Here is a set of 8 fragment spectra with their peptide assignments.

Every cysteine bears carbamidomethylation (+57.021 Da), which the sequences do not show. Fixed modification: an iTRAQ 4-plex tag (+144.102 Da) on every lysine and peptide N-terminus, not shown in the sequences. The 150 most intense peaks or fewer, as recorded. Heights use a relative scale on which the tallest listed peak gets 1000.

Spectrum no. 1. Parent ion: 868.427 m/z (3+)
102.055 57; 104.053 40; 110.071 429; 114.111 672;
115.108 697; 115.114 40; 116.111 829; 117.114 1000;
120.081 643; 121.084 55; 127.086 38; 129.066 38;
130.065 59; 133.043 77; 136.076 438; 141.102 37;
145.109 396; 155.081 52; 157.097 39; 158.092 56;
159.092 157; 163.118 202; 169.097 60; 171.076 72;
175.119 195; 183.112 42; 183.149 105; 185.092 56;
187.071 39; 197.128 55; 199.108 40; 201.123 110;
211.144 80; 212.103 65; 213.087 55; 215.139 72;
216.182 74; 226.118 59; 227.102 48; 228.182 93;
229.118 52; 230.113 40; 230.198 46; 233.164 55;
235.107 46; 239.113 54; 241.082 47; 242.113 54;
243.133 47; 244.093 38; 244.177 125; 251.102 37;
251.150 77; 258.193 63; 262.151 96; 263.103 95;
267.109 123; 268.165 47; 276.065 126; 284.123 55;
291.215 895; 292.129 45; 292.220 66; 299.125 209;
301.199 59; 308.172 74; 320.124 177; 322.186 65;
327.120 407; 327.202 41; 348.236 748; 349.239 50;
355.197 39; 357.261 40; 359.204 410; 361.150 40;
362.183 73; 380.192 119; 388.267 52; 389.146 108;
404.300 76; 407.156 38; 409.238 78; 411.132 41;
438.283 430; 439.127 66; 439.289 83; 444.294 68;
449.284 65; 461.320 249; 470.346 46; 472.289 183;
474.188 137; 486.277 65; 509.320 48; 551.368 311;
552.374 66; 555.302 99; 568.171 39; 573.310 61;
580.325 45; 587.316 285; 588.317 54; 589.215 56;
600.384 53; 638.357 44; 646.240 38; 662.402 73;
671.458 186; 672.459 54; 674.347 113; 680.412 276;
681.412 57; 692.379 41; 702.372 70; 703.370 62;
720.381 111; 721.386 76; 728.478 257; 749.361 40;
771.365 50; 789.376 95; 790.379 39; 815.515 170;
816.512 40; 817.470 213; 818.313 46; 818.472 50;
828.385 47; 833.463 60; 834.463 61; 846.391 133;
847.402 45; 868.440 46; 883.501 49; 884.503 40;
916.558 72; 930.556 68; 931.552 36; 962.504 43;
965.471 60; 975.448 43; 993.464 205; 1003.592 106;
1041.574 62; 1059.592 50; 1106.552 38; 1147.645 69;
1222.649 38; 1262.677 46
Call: VDLN[Deamidated]SNGFICDYELHELFK isolated at M+1
Certainty: high
Monoisotopic mass: 2601.2665 Da | Protein's organism: Mus musculus | Observed mass: 2602.259 Da (M+1 peak)
Peaks accounted for: 117.114 = reporter; 291.215 = y1+; 116.111 = reporter; 115.108 = reporter; 114.111 = reporter; 120.081 = imm F; 136.076 = imm Y; 438.283 = y2+; 110.071 = imm H; 359.204 = b2+; 145.109 = tag ion; 551.368 = y3+; 587.316 = b4+; 680.412 = y4+; 817.470 = y5+; 472.289 = b3+; 244.177 = b1+; 380.192 = int(ELH); 674.347 = b5+; 389.146 = int(ICD); 439.289 = y2+ isotope; 409.238 = y5++; 133.043 = imm C(cam); 216.182 = a1+; 362.183 = int(ELH-H2O); 662.402 = y4-H2O+; 930.556 = y6+; 444.294 = a3+; 552.374 = y3+ isotope; 292.220 = y1+ isotope; 439.127 = int(CDY); 102.055 = imm E; 681.412 = y4+ isotope; 121.084 = imm F isotope; 588.317 = b4+ isotope; 818.472 = y5+ isotope; 771.365 = b6-NH3+; 1059.592 = y7+; 828.385 = b7-NH3+; 975.448 = b8-NH3+; 749.361 = y10++; 115.114 = reporter; 568.171 = int(CDYE); 1222.649 = y8+; 931.552 = y6+ isotope

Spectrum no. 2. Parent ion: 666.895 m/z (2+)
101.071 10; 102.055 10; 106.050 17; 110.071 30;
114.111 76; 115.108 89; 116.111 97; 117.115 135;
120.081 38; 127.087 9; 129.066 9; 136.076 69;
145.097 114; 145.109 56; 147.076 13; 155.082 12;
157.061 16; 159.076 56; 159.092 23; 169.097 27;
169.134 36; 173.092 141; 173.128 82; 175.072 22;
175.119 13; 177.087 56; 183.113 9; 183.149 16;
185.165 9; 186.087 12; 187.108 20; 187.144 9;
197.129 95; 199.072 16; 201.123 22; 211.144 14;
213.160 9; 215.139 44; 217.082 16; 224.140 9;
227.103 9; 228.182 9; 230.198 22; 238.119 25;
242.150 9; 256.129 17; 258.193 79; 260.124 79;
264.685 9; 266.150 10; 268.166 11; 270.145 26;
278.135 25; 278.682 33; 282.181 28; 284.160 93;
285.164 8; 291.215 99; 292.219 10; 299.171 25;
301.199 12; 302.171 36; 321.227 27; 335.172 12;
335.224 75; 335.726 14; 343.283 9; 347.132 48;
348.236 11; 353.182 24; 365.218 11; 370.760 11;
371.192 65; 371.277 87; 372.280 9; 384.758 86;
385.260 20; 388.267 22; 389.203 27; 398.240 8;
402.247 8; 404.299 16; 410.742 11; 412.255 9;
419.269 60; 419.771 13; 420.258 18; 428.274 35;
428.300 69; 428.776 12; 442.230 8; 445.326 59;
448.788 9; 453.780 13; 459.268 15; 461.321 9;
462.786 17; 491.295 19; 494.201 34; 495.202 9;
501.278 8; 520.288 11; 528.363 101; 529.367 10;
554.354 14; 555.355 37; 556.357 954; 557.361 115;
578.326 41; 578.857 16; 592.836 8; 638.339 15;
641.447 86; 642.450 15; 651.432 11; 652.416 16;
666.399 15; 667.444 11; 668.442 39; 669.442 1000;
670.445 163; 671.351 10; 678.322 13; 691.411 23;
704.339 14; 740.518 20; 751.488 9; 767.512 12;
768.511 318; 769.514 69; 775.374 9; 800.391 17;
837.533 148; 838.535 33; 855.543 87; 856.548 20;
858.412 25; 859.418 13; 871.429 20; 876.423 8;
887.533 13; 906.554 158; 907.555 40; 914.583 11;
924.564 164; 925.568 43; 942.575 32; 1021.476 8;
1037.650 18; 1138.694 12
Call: LIGQIVSSITAS
Certainty: very high
Monoisotopic mass: 1331.7782 Da | Observed mass: 1331.775 Da
Peaks accounted for: 669.442 = b5+; 556.357 = b4+; 768.511 = b6+; 924.564 = b8-H2O+; 670.445 = b5+ isotope; 837.533 = b7-H2O+; 173.092 = int(TA); 117.115 = reporter; 557.361 = b4+ isotope; 145.097 = int(TA-CO); 528.363 = a4+; 116.111 = reporter; 197.129 = int(IT-H2O); 284.160 = int(SIT-H2O); 115.108 = reporter; 855.543 = b7+; 371.277 = b2+; 641.447 = a5+; 173.128 = int(SI-CO); 258.193 = b1+; 260.124 = y3-H2O+; 114.111 = reporter; 769.514 = b6+ isotope; 428.300 = b3+; 177.087 = y2+; 145.109 = tag ion; 159.076 = y2-H2O+; 215.139 = int(IT); 925.568 = b8-H2O+ isotope; 302.171 = int(SIT); 838.535 = b7-H2O+ isotope; 942.575 = b8+; 169.097 = int(VS-H2O); 389.203 = int(SSIT); 278.135 = y3+; 299.171 = int(IGQ); 230.198 = a1+; 175.072 = int(SS); 201.123 = int(SI); 856.548 = b7+ isotope; 187.108 = int(VS); 740.518 = a6+; 1037.650 = b9-H2O+; 106.050 = y1+; 652.416 = b5-NH3+; 157.061 = int(SS-H2O); 642.450 = a5+ isotope; 147.076 = int(SS-CO); 186.087 = int(GQ); 155.082 = int(TA-H2O); 1138.694 = b10-H2O+; 914.583 = a8+; 651.432 = b5-H2O+; 101.071 = imm Q; 529.367 = a4+ isotope; 412.255 = int(IGQI); 343.283 = a2+; 187.144 = int(IT-CO); 242.150 = int(QI); 372.280 = b2+ isotope; 751.488 = b6-NH3+; 183.113 = int(SI-H2O); 185.165 = int(IV-CO); 213.160 = int(IV); 285.164 = int(SIT-H2O) isotope; 398.240 = int(GQIV)

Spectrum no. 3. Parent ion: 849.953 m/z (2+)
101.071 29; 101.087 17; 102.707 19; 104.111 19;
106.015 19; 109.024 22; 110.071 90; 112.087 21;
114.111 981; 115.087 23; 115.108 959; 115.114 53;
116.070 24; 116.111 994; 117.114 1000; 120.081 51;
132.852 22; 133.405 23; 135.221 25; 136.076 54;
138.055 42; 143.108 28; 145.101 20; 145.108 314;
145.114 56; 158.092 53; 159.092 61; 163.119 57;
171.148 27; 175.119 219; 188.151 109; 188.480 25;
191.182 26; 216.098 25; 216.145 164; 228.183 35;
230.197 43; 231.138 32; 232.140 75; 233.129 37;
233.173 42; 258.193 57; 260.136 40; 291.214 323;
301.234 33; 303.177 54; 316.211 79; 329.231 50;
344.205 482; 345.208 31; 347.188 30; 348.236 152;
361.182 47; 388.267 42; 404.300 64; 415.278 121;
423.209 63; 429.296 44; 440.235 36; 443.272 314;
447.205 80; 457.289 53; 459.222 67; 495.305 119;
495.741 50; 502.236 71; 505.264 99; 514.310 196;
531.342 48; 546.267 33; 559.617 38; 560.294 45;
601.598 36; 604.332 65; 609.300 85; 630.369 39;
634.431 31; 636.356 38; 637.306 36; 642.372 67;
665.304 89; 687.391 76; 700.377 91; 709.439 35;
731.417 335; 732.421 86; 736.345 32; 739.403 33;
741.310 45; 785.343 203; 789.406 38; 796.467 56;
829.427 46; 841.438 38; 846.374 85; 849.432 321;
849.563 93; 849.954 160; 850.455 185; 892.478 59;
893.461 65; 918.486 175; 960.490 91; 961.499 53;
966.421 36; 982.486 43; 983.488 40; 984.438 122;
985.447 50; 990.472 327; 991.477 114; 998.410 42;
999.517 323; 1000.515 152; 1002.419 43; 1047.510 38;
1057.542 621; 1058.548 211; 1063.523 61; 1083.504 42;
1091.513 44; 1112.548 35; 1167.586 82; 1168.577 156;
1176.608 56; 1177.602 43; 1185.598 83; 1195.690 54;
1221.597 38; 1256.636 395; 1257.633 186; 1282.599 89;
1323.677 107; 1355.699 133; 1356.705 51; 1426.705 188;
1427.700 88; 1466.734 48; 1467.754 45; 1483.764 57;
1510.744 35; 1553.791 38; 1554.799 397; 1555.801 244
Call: AQVAQPGGDTIFGK plus a sodium ion in place of a proton (+21.982 Da), site not determined
Certainty: high
Protein's organism: Mus musculus | Observed mass: 1697.891 Da
Peaks accounted for: 117.114 = reporter; 116.111 = reporter; 114.111 = reporter; 115.108 = reporter; 1057.542 = y9+; 344.205 = b2+; 1256.636 = y11+; 990.472 = b9+; 291.214 = y1+; 443.272 = b3+; 145.108 = tag ion; 1058.548 = y9+ isotope; 514.310 = b4+; 1257.633 = y11+ isotope; 850.455 = parent++ isotope; 216.145 = b1+; 849.954 = parent++; 1168.577 = y10-NH3+; 348.236 = y2+; 1355.699 = y12+; 415.278 = a3+; 495.305 = y3+; 991.477 = b9+ isotope; 188.151 = a1+; 960.490 = y8+; 1185.598 = y10+; 1167.586 = y10-H2O+; 316.211 = a2+; 642.372 = b5+; 1063.523 = a10+; 1483.764 = y13+; 115.114 = reporter; 961.499 = y8+ isotope; 120.081 = imm F; 1356.705 = y12+ isotope; 1466.734 = y13-NH3+; 829.427 = y6-NH3+; 1091.513 = b10+; 841.438 = parent-NH3++; 709.439 = y5+; 345.208 = b2+ isotope; 101.071 = imm Q

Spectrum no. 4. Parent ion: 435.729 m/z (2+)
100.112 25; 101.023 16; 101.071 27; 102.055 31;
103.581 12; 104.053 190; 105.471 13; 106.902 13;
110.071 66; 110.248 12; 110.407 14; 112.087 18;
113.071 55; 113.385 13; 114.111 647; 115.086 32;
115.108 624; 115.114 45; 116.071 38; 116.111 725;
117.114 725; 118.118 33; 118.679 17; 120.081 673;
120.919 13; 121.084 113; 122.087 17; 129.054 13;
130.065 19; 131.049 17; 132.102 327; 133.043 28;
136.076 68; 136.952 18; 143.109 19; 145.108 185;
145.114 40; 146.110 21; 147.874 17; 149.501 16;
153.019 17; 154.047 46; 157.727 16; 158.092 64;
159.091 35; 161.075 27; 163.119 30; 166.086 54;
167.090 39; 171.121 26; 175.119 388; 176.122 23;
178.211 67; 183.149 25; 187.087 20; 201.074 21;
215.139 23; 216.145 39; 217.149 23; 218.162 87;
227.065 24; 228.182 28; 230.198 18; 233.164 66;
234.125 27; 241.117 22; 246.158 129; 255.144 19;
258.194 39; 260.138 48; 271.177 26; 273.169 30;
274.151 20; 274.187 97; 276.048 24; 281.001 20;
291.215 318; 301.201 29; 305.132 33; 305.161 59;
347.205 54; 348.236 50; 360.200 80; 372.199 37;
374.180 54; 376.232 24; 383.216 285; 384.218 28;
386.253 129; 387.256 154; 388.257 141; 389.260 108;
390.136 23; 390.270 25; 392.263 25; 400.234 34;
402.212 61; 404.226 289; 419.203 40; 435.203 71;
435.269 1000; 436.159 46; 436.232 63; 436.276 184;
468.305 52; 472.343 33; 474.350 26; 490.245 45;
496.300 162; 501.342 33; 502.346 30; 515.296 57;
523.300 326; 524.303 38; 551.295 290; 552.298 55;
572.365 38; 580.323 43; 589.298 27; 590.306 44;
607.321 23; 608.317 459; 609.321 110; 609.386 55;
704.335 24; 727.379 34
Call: TTGFGMI
Certainty: high
Monoisotopic mass: 869.4439 Da | Protein's organism: Mus musculus | Observed mass: 869.443 Da
Peaks accounted for: 117.114 = reporter; 116.111 = reporter; 120.081 = imm F; 114.111 = reporter; 115.108 = reporter; 608.317 = b5+; 132.102 = y1+; 523.300 = a4+; 551.295 = b4+; 404.226 = b3+; 104.053 = imm M; 145.108 = tag ion; 246.158 = b1+; 121.084 = imm F isotope; 609.321 = b5+ isotope; 218.162 = a1+; 552.298 = b4+ isotope; 347.205 = b2+; 115.114 = reporter; 590.306 = b5-H2O+; 580.323 = a5+; 524.303 = a4+ isotope; 118.118 = reporter isotope; 376.232 = a3+; 146.110 = tag ion isotope; 122.087 = imm F 2nd isotope

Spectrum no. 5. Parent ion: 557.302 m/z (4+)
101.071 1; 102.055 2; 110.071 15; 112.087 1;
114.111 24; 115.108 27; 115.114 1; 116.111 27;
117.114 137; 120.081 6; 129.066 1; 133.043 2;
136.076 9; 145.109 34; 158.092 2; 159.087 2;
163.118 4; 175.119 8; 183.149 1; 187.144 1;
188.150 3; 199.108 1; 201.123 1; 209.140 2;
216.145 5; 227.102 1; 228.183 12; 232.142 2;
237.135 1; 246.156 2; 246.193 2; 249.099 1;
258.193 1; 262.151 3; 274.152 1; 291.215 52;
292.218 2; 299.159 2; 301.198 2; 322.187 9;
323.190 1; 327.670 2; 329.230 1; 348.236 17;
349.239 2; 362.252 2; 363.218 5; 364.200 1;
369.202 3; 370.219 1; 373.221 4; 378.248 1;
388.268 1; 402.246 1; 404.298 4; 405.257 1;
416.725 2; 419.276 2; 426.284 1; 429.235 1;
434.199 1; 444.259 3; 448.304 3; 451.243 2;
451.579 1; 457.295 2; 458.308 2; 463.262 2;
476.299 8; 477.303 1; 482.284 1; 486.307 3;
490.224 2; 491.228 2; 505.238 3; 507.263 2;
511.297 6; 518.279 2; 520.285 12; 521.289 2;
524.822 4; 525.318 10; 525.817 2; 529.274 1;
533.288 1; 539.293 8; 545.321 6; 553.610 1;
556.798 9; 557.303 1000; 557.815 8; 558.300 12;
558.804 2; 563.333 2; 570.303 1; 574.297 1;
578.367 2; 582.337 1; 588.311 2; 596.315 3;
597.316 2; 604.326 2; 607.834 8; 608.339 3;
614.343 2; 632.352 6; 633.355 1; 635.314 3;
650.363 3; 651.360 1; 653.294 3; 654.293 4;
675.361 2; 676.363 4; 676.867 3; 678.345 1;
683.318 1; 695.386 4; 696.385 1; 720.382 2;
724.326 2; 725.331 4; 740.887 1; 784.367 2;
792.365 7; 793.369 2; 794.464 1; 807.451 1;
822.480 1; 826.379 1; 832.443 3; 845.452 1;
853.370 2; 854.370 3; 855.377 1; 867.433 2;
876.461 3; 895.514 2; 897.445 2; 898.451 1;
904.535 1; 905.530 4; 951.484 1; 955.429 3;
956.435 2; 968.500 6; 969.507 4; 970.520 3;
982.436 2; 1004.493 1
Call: AFLSSPEHVNRPINGN[Deamidated]GK
Certainty: very high
Monoisotopic mass: 2225.1796 Da | Observed mass: 2225.179 Da
Peaks accounted for: 557.303 = parent++++; 117.114 = reporter; 291.215 = y1+; 145.109 = tag ion; 116.111 = reporter; 115.108 = reporter; 114.111 = reporter; 348.236 = y2+; 110.071 = imm H; 520.285 = y4+; 476.299 = b3+; 545.321 = b4-H2O+; 120.081 = imm F; 968.500 = b17++; 632.352 = b5-H2O+; 216.145 = b1+; 363.218 = b2+; 650.363 = b5+; 876.461 = b7+; 448.304 = a3+; 188.150 = a1+; 832.443 = y14++; 102.055 = imm E; 563.333 = b4+; 521.289 = y4+ isotope; 867.433 = y15-NH3++; 463.262 = y3+; 349.239 = y2+ isotope; 292.218 = y1+ isotope; 507.263 = b8++; 370.219 = int(VNR); 845.452 = b14-NH3++; 633.355 = b5-H2O+ isotope; 115.114 = reporter; 477.303 = b3+ isotope; 112.087 = imm R-NH3

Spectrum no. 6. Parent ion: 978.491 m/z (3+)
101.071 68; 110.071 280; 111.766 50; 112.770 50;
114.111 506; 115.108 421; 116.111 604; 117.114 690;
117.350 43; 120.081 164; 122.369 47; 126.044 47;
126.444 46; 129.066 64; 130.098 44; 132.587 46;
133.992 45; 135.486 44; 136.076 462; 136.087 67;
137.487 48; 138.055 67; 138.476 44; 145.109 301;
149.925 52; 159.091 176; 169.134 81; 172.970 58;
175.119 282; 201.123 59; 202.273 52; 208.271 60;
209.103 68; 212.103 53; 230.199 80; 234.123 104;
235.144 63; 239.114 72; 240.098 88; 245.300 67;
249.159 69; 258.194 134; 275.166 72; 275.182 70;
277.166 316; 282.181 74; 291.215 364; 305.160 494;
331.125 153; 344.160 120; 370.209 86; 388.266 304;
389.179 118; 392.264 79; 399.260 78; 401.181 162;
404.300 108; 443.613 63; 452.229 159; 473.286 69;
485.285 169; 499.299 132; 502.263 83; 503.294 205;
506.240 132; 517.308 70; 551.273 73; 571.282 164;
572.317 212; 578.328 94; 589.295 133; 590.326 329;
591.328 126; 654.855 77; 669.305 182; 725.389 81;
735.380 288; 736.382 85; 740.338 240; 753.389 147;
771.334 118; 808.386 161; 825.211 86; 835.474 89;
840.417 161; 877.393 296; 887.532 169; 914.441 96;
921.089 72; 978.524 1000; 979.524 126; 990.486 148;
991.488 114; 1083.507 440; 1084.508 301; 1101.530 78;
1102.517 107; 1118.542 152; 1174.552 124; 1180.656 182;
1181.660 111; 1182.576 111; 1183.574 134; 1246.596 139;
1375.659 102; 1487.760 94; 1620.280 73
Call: ISSASYSQDVVYLQQQLHAYAMER isolated at M+2
Certainty: very high
Monoisotopic mass: 2930.4354 Da | Protein's organism: Mus musculus | Observed mass: 2932.451 Da (M+2 peak)
Peaks accounted for: 117.114 = reporter; 116.111 = reporter; 114.111 = reporter; 136.076 = imm Y; 1083.507 = b9+; 115.108 = reporter; 590.326 = b5+; 145.109 = tag ion; 1084.508 = b9+ isotope; 877.393 = y7+; 735.380 = b6-H2O+; 175.119 = y1+; 110.071 = imm H; 740.338 = y6+; 572.317 = b5-H2O+; 503.294 = b4+; 669.305 = y5+; 485.285 = b4-H2O+; 840.417 = b7+; 331.125 = int(SQD); 1118.542 = y9+; 990.486 = y8+; 753.389 = b6+; 1246.596 = y10+; 1183.574 = b10+ isotope; 258.194 = b1+; 506.240 = y4+; 591.328 = b5+ isotope; 991.488 = y8+ isotope; 1182.576 = b10+; 1487.760 = y12+; 370.209 = int(LQQ); 736.382 = b6-H2O+ isotope; 230.199 = a1+; 209.103 = y3-H2O++; 101.071 = imm Q

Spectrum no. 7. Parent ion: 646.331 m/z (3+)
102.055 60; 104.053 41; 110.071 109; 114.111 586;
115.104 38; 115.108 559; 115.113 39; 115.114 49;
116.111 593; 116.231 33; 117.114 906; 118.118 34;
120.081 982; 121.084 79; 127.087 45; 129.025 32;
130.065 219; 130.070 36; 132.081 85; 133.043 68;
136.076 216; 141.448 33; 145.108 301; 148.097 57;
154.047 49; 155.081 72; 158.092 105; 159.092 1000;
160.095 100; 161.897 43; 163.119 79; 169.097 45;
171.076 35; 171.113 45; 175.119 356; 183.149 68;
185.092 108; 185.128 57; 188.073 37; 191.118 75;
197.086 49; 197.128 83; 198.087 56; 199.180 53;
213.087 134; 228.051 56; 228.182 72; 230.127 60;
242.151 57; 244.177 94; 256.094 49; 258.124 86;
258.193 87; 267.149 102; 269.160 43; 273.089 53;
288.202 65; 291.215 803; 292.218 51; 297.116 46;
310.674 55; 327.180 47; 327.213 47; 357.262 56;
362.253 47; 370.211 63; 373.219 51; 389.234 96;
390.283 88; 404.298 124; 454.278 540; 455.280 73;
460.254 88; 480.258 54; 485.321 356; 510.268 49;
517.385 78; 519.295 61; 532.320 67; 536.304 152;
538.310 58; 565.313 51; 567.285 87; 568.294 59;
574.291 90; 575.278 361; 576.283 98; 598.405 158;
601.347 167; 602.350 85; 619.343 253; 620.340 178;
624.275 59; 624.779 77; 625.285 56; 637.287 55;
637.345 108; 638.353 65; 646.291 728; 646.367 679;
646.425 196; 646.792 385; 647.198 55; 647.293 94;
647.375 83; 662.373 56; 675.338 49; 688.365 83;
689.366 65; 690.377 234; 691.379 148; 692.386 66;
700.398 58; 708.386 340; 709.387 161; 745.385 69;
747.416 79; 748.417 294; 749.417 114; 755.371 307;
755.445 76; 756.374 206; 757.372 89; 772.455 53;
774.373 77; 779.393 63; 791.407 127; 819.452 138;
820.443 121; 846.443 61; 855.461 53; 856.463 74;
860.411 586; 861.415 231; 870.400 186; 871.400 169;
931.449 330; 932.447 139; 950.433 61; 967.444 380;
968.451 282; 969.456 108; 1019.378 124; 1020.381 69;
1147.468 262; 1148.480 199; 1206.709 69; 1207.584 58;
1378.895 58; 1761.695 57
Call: IDSDLGDAWAFFYK isolated at M+1
Certainty: very high
Monoisotopic mass: 1934.9658 Da | Protein's organism: Mus musculus | Observed mass: 1935.971 Da (M+1 peak)
Peaks accounted for: 159.092 = imm W; 120.081 = imm F; 117.114 = reporter; 291.215 = y1+; 116.111 = reporter; 114.111 = reporter; 860.411 = b7+; 115.108 = reporter; 454.278 = y2+; 575.278 = b4+; 931.449 = b8+; 145.108 = tag ion; 748.417 = y4+; 861.415 = b7+ isotope; 136.076 = imm Y; 601.347 = y3+; 932.447 = b8+ isotope; 819.452 = y5+; 749.417 = y4+ isotope; 160.095 = imm W isotope; 576.283 = b4+ isotope; 460.254 = b3+; 258.193 = b1+; 258.124 = int(AW); 602.350 = y3+ isotope; 688.365 = b5+; 121.084 = imm F isotope; 455.280 = y2+ isotope; 745.385 = b6+; 689.366 = b5+ isotope; 230.127 = int(AW-CO); 292.218 = y1+ isotope; 373.219 = b2+; 115.114 = reporter; 171.113 = int(LG); 115.113 = reporter; 115.104 = reporter; 118.118 = reporter isotope

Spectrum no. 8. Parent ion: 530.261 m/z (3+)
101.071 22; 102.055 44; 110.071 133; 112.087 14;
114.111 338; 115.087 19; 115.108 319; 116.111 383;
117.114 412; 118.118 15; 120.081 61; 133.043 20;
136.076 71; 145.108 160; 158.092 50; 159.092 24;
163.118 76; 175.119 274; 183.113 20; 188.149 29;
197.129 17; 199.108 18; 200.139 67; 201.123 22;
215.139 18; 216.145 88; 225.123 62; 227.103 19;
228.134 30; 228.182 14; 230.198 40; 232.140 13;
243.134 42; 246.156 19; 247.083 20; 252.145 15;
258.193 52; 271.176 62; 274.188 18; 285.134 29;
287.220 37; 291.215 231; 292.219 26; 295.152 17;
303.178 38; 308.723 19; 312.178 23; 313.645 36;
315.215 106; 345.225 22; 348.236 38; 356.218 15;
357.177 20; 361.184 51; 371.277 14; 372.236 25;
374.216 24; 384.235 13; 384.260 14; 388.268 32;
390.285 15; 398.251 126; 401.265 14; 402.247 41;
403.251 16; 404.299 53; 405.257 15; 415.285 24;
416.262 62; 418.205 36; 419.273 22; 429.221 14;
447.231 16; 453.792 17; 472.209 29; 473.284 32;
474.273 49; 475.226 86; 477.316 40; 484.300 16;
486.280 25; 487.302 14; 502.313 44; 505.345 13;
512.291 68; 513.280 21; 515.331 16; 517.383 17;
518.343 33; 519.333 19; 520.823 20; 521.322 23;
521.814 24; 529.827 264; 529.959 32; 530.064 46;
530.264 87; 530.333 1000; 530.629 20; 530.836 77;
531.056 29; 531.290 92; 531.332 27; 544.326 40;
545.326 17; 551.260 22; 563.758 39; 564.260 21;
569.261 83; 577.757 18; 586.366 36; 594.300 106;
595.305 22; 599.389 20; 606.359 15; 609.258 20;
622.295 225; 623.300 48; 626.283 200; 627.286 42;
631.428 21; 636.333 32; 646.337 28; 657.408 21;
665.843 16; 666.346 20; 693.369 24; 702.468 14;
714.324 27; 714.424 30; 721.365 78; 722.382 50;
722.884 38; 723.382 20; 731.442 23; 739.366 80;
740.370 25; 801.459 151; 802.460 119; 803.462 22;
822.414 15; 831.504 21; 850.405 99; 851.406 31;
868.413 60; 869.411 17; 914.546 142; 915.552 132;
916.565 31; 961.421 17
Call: TN[Deamidated]GGFVELGPCHR
Certainty: very high
Monoisotopic mass: 1587.7586 Da | Protein's organism: Mus musculus | Observed mass: 1587.761 Da
Peaks accounted for: 117.114 = reporter; 116.111 = reporter; 114.111 = reporter; 115.108 = reporter; 175.119 = y1+; 622.295 = b5+; 626.283 = y5+; 145.108 = tag ion; 110.071 = imm H; 594.300 = a5+; 850.405 = b7+; 530.264 = parent+++; 475.226 = b4+; 569.261 = y4+; 739.366 = y6+; 721.365 = b6+; 120.081 = imm F; 868.413 = y7+; 361.184 = b2+; 158.092 = y1-NH3+; 623.300 = b5+ isotope; 102.055 = imm E; 627.286 = y5+ isotope; 313.645 = y5++; 418.205 = b3+; 851.406 = b7+ isotope; 472.209 = y3+; 285.134 = y4++; 740.370 = y6+ isotope; 693.369 = a6+; 312.178 = y2+; 595.305 = a5+ isotope; 609.258 = y5-NH3+; 133.043 = imm C(cam); 246.156 = b1+; 869.411 = y7+ isotope; 295.152 = y2-NH3+; 447.231 = a4+; 822.414 = a7+; 118.118 = reporter isotope; 112.087 = imm R-NH3

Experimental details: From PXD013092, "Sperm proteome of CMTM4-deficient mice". The sample comes from Mus musculus. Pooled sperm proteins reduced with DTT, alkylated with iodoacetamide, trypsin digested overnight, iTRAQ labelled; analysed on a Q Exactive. Conditions of this sample: material: sperm; itraq mix: Cmtm4 knockout and wild type. The protease here was trypsin. Source instrument: Q Exactive.